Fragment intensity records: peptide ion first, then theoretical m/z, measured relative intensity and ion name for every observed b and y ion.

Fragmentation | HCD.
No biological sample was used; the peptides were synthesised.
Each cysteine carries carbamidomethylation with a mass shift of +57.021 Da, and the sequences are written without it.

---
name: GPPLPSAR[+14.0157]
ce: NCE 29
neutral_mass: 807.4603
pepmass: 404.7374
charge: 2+
MZ: [155.081,189.135,252.134,327.700,365.218,376.227,444.257,557.341,654.393]
I: [330,50,150,10,30,50,430,90,1000]
annotation: ["b2","y1","b3","y6++","b4","y7++","y4","y5","y6"]

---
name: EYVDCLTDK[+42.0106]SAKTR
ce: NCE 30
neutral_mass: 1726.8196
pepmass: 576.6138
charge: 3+
MZ: [175.119,276.167,293.113,366.722,404.262,424.235,474.759,531.301,562.331,611.316,668.830,718.364,732.436,799.896,847.463,948.511,1061.595]
I: [30,50,120,50,50,70,300,290,100,460,1000,440,70,20,100,200,60]
annotation: ["y1","y2","b2","y6++","y3","y7++","y8++","y9++","y5","y10++","y11++","y12++","y6","y13++","y7","y8","y9"]

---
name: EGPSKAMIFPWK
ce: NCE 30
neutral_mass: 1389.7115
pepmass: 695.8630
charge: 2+
MZ: [147.113,187.071,333.192,371.156,430.245,481.244,499.251,510.789,529.771,570.288,577.313,602.831,631.342,690.397,701.329,814.413,821.438,892.475,961.481,1020.570,1058.534,1107.602,1244.613]
I: [310,20,250,20,1000,80,50,30,20,60,320,290,320,90,80,170,180,410,380,100,50,80,80]
annotation: ["y1","b2","y2","b4","y3","b9++","b5","y8++","b10++","b6","y4","y10++","y11++","y5","b7","b8","y6","y7","b9","y8","b10","y9","b11"]

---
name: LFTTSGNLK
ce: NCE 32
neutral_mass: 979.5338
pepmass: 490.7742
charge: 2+
MZ: [147.113,260.197,261.160,362.207,374.240,431.261,518.293,619.341,720.389,867.457]
I: [30,40,210,30,30,80,220,270,1000,190]
annotation: ["y1","y2","b2","b3","y3","y4","y5","y6","y7","y8"]

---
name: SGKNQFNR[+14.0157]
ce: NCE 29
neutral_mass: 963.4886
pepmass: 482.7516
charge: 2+
MZ: [145.061,189.135,273.156,303.178,387.199,410.725,439.236,450.246,515.257,578.305,692.347]
I: [20,220,300,100,110,360,230,560,20,420,1000]
annotation: ["b2","y1","b3","y2","b4","y6++","y7++","y3","b5","y4","y5"]

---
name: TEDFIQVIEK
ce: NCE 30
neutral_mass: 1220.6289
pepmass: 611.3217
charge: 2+
MZ: [147.113,231.098,276.155,346.124,389.239,488.308,493.193,606.277,616.366,729.451,734.336,833.404,876.519,991.546,1120.589]
I: [90,520,110,360,160,180,90,30,320,360,20,30,290,1000,60]
annotation: ["y1","b2","y2","b3","y3","y4","b4","b5","y5","y6","b6","b7","y7","y8","y9"]

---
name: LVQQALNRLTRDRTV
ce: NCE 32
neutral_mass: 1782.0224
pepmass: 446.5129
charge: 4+
MZ: [213.160,375.235,438.925,470.272,481.611,524.297,557.320,657.884,721.913]
I: [40,20,40,10,110,1000,490,20,20]
annotation: ["b2","y3","y11+++","b12+++","y12+++","y13+++","y14+++","y11++","y12++"]

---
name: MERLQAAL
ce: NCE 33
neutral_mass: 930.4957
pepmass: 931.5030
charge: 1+
MZ: [203.139,261.090,402.235,417.191,530.276,658.334,671.420,729.371,800.408]
I: [111,375,111,1000,556,278,958,278,500]
annotation: ["y2","b2","y4","b3","b4","b5","y6","b6","b7"]

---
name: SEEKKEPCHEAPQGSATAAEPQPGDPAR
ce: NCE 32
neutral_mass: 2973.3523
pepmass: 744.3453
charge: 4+
MZ: [175.119,217.082,306.659,343.209,346.124,419.214,458.236,515.257,517.568,536.575,563.253,565.586,589.265,602.314,612.310,622.948,627.775,646.627,663.293,670.306,684.331,711.820,731.357,740.369,775.849,804.360,837.421,847.876,883.394,933.918,966.464,969.437,1004.955,1037.501,1069.476,1108.538,1182.032,1254.542,1325.579]
I: [40,40,170,570,20,290,20,60,30,40,10,50,20,20,1000,80,20,30,90,20,10,10,50,50,110,70,700,80,130,80,60,130,150,60,250,20,20,10,40]
annotation: ["y1","b2","y6++","y3","b3","y8++","y4","y5","b13+++","b14+++","b9++","b15+++","b16+++","b5","y6","b17+++","b10++","b18+++","b11++","b19+++","y14++","b12++","b6","y7","b13++","b14++","y8","b15++","b16++","b17++","y9","b18++","b19++","y10","b20++","y11","b22++","b10","b11"]

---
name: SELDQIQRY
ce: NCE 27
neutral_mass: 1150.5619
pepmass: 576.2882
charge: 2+
MZ: [182.081,217.082,330.166,338.182,354.195,445.193,466.241,468.251,485.751,573.251,579.325,686.336,707.383,822.410,935.495,970.495]
I: [40,1000,140,300,30,90,480,140,40,70,330,40,310,570,440,20]
annotation: ["y1","b2","b3","y2","y5++","b4","y3","y7++","b8++","b5","y4","b6","y5","y6","y7","b8"]

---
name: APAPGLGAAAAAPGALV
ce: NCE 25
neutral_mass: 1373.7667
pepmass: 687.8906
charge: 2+
MZ: [118.086,169.097,231.170,240.134,456.282,507.293,527.319,564.314,635.351,706.388,777.425,848.462,919.500,1073.574,1144.611,1257.695]
I: [10,10,290,20,1000,20,100,30,40,50,70,160,690,50,260,10]
annotation: ["y1","b2","y2","b3","y5","b6","y6","b7","b8","b9","b10","b11","b12","b14","b15","b16"]

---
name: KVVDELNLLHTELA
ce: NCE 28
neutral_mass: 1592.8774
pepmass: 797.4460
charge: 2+
MZ: [203.139,228.171,327.239,433.229,442.266,570.288,571.309,581.335,631.859,683.372,684.393,696.380,752.922,796.456,798.436,910.499,911.520,1023.583,1024.604,1152.626,1161.663,1267.653,1366.721,1465.790]
I: [128,154,154,51,205,359,128,282,333,128,154,1000,667,51,77,103,154,77,308,77,128,103,154,51]
annotation: ["y2","b2","b3","y4","b4","y5","b5","b10++","b11++","y6","b6","b12++","b13++","y7","b7","y8","b8","y9","b9","y10","b10","y11","y12","y13"]

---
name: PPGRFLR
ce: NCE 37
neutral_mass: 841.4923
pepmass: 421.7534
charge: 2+
MZ: [175.119,195.113,288.203,296.190,324.701,334.698,373.227,408.235,435.271,555.304,591.373,648.394,668.388,745.447]
I: [680,30,60,20,60,10,1000,60,190,70,20,60,110,320]
annotation: ["y1","b2","y2","y4++","y5++","b6++","y6++","b4","y3","b5","y4","y5","b6","y6"]

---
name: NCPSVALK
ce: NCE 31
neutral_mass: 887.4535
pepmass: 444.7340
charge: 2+
MZ: [147.113,260.197,275.081,307.697,331.234,387.713,430.302,517.334,614.387,774.418]
I: [100,60,230,120,140,60,60,150,1000,30]
annotation: ["y1","y2","b2","y6++","y3","y7++","y4","y5","y6","y7"]